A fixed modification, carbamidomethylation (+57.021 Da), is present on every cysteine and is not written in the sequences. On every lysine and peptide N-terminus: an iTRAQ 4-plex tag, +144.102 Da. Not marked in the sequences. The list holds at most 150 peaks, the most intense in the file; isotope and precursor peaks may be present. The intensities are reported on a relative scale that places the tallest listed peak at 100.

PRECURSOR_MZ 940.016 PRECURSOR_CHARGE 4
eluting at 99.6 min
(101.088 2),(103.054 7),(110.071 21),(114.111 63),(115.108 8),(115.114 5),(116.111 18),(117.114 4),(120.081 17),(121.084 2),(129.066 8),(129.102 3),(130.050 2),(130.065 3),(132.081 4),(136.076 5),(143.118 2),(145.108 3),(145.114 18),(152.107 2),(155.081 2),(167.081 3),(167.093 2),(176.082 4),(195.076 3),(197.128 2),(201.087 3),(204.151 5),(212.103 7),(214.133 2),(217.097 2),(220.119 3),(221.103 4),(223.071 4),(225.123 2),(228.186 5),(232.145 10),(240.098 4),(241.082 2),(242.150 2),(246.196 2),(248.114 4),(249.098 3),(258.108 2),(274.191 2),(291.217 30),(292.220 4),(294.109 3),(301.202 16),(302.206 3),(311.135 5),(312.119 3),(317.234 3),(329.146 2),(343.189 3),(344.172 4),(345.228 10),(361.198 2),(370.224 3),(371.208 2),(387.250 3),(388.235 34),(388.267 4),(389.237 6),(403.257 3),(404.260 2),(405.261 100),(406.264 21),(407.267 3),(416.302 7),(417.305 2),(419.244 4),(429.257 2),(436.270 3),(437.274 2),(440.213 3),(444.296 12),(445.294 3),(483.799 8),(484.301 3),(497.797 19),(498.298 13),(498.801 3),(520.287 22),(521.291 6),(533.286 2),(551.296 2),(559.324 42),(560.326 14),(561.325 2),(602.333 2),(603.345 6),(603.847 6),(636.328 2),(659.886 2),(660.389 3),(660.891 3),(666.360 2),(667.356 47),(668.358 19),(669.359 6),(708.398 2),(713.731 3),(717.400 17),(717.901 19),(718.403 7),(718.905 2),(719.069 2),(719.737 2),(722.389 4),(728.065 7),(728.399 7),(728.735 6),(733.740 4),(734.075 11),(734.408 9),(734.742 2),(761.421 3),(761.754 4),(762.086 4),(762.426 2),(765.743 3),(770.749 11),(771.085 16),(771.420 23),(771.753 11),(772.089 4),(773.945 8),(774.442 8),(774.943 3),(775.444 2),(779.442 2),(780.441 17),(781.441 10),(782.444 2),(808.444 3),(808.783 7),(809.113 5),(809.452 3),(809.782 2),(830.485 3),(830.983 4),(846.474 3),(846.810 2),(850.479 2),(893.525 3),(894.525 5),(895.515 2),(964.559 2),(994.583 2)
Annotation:
y1 +K: 291.217
y2 +N: 405.261
y3 +D: 520.287
y4 +F: 667.356
y5 +I: 780.441
y6 +L: 893.525
y7 +A: 964.559
b1 +S: 232.145
b2 +I: 345.228
b3 +V: 444.296
b4 +D: 559.324
b5 +Y: 722.389
b6 +K: 994.583
b6++: 497.797
b8++ +PN: 603.345
b9++ +L: 659.886
b10++ +D: 717.400
b11++ +L: 773.945
b12++ +L: 830.485
b16+++: 728.065
b17+++ +Q: 770.749
b18+++ +L: 808.444
y1-NH3: 274.191
y2-H2O: 387.250
y2-NH3: 388.235
y9-H2O++: 602.333
y12-H2O++: 779.442
b10-H2O++: 708.398
a1: 204.151
a2: 317.234
a3: 416.302
internal EA: 201.087
internal PN: 212.103
internal EQ-H2O: 240.098
internal QL: 242.150
internal EQ: 258.108
internal QEA-H2O: 311.135
internal QEA: 329.146
internal YK: 436.270
internal PNLD: 440.213
internal KPN: 484.301
internal DYK: 551.296
imm. H: 110.071
imm. F: 120.081
imm. Y: 136.076
tag reporter: 114.111
tag reporter: 115.108
tag reporter: 115.114
tag reporter: 116.111
tag reporter: 117.114
imm. F M+1: 121.084
y1 M+1: 292.220
y2-NH3 M+1: 389.237
y2 M+1: 406.264
y2 M+2: 407.267
a3 M+1: 417.305
b6++ M+1: 498.298
b6++ M+2: 498.801
y3 M+1: 521.291
b4 M+1: 560.326
b4 M+2: 561.325
b8++ M+1: 603.847
b9++ M+1: 660.389
b9++ M+2: 660.891
y4 M+1: 668.358
y4 M+2: 669.359
b10++ M+1: 717.901
b10++ M+2: 718.403
b10++ M+3: 718.905
b16+++ M+1: 728.399
b16+++ M+2: 728.735
b17+++ M+1: 771.085
b17+++ M+2: 771.420
b17+++ M+3: 771.753
b11++ M+1: 774.442
b11++ M+2: 774.943
b11++ M+3: 775.444
y5 M+1: 781.441
y5 M+2: 782.444
b18+++ M+1: 808.783
b18+++ M+2: 809.113
b18+++ M+3: 809.452
b12++ M+1: 830.983
Peptide: SIVDYKPNLDLLEQQHQLIQEALIFDNK
Estimated probability: 99%
Modified residues: only the fixed ones; Molecular formula: C162[13C]9H274N41[15N]3O50; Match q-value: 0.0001; Protein: Alpha-actinin-4 (ACTN4, O43707); Position in protein: 696-723; Residues whose order the peaks leave open: P7-N8, E13-H16, I19-E21

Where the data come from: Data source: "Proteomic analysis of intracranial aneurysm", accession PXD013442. Sample species: Homo sapiens. Conditions of this sample: material: brain vessel tissue; groups in itraq mix: control and three intracranial aneurysm subgroups (pooled). The protease used was trypsin. For these measurements the instrument was LTQ Orbitrap and fragmentation was done by HCD.